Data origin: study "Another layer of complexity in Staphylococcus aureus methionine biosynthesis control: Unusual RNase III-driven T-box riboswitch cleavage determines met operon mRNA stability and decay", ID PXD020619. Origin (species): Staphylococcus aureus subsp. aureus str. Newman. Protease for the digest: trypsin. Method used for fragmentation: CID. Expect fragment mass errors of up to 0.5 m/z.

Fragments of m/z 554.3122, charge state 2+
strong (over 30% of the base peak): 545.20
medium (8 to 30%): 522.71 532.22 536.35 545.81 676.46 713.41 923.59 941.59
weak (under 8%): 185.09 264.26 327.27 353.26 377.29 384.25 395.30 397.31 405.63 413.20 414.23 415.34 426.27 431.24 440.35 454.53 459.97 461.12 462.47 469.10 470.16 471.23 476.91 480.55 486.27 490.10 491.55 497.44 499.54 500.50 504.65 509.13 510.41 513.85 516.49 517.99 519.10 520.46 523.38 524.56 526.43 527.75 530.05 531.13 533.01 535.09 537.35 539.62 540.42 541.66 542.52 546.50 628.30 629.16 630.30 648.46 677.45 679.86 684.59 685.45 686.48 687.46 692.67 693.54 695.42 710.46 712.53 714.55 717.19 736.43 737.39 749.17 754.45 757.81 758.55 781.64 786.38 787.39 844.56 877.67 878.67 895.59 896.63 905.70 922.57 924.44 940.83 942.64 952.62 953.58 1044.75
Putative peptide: R[Label:13C(6)15N(4)]PGTGAYPLR[Label:13C(6)15N(4)] - 0.99
Mods: a heavy SILAC label on R1 and a heavy SILAC label on R10; Elemental formula: C36[13C]12H78N8[15N]8O13; Calculated mass: 1106.6100 Da; Error: -0.1 ppm; Species: Staphylococcus aureus; Observed mass: 1106.610 Da; Order not fixed by the main ion series: G3-Y7, P8-L9
Marked peaks: 185.09 [y1]; 377.29 [y3-H2O]; 532.22 [b6-H2O]; 545.20 [parent-H2O++]; 685.45 [a7]; 695.42 [b7-H2O]; 713.41 [b7]; 714.55 [b7 M+1]; 844.56 [y8]; 895.59 [a9]; 923.59 [b9]; 924.44 [b9 M+1]; 941.59 [y9]; 942.64 [y9 M+1]